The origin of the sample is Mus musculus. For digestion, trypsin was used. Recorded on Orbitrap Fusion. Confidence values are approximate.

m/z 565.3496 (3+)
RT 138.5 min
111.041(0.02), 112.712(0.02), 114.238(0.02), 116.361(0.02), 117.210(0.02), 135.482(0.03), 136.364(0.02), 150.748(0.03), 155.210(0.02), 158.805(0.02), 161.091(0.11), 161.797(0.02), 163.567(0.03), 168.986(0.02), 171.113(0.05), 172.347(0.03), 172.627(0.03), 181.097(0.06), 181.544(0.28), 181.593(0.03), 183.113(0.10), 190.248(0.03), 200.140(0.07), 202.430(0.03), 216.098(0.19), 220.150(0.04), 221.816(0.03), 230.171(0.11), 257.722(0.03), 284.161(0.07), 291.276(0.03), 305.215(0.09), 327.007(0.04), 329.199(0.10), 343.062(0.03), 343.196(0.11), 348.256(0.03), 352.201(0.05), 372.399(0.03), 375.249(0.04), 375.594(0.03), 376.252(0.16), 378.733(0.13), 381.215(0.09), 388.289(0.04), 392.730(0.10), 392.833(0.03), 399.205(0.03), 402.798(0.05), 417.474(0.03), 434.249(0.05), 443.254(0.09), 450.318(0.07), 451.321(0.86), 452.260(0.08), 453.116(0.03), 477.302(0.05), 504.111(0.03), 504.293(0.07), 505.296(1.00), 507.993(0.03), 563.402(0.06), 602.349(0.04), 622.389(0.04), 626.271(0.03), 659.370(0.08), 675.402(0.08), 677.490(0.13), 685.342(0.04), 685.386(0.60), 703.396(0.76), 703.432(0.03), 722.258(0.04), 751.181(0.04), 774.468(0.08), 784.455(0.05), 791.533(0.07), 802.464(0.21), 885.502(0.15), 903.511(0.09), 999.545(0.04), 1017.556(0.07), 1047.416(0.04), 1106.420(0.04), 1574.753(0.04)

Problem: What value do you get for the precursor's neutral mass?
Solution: 1693.027 Da, where the mass equals 3 times (m/z − 1.00728).

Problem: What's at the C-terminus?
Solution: K = lysine.

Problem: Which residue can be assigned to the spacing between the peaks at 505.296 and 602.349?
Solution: It works out to 97.053, which fits proline (P) (residue mass 97.053).

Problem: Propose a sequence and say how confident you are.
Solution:
* (tmtpro)-AEPTVTNILK(tmtpro) (firm, 99%)

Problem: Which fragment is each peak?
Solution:
y1 +K(tmtpro): 451.32
y3 +IL: 677.49
y4 +N: 791.53
b1 +(tmtpro)-A: 376.25
b2 +E: 505.30
b3 +P: 602.35
b4 +T: 703.40
b5 +V: 802.46
b6 +T: 903.51
b7 +N: 1017.56
b4-H2O: 685.39
b5-H2O: 784.46
b6-H2O: 885.50
b7-H2O: 999.55
a1: 348.26
a2: 477.30
a4: 675.40
a5: 774.47
int TN: 216.10
cleaved tag: 305.22

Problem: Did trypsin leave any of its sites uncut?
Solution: No missed sites.